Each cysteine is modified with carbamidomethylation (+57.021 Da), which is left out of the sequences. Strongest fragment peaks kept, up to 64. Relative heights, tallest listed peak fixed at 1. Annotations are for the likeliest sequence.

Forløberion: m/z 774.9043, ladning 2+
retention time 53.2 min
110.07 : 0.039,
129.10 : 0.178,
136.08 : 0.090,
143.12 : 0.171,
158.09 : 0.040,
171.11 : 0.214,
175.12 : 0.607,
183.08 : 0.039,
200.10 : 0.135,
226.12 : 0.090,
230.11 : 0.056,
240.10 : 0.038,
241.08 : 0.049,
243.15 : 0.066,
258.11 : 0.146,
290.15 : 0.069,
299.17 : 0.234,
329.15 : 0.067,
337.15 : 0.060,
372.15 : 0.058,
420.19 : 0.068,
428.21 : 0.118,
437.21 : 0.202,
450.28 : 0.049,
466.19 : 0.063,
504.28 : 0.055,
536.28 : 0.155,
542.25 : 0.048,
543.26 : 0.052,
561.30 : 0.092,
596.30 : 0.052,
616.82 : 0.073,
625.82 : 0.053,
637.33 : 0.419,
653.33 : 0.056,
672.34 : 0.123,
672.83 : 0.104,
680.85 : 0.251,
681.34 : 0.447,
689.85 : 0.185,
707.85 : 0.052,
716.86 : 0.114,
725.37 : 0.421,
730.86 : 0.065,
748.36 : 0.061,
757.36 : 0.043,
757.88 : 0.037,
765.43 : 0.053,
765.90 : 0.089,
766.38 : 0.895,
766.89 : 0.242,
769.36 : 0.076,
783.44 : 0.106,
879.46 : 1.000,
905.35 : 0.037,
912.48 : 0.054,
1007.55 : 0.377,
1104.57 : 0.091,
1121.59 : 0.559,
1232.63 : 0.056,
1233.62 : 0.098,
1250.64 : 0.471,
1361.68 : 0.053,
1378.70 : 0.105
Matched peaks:
* 175.12 = y1
* 290.15 = y2
* 437.21 = y3
* 536.28 = y4
* 637.33 = y5
* 766.38 = y6
* 879.46 = y7
* 1007.55 = y8
* 504.28 = y8^2+
* 1121.59 = y9
* 561.30 = y9^2+
* 1250.64 = y10
* 625.82 = y10^2+
* 1378.70 = y11
* 689.85 = y11^2+
* 725.37 = y12^2+
* 171.11 = b2
* 299.17 = b3
* 428.21 = b4
* 542.25 = b5
* 783.44 = b7
* 912.48 = b8
* 158.09 = y1-NH3
* 420.19 = y3-NH3
* 748.36 = y6-H2O
* 1104.57 = y9-NH3
* 1232.63 = y10-H2O
* 1233.62 = y10-NH3
* 616.82 = y10-H2O^2+
* 680.85 = y11-H2O^2+
* 681.34 = y11-NH3^2+
* 716.86 = y12-NH3^2+
* 653.33 = b6-NH3
* 765.43 = b7-H2O
* 143.12 = a2
* 765.90 = precursor-H2O^2+
* 200.10 = internal AQ
* 230.11 = internal QE-CO
* 240.10 = internal QE-H2O
* 243.15 = internal NK
* 258.11 = internal QE
* 329.15 = internal AQE
* 372.15 = internal QEN
Matches:
#1 VAQENKLETVFDR (almost certain, 99%)
Modified residues: none
Molecular formula: C67H109N19O23
Precursor error: -0.2 ppm
Matched intensity: 84%
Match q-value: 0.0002
Measured neutral mass: 1547.794 Da
Order not fixed by the main ion series: none

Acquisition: The protease here was trypsin. Instrument and fragmentation method: Orbitrap Exploris 480, HCD.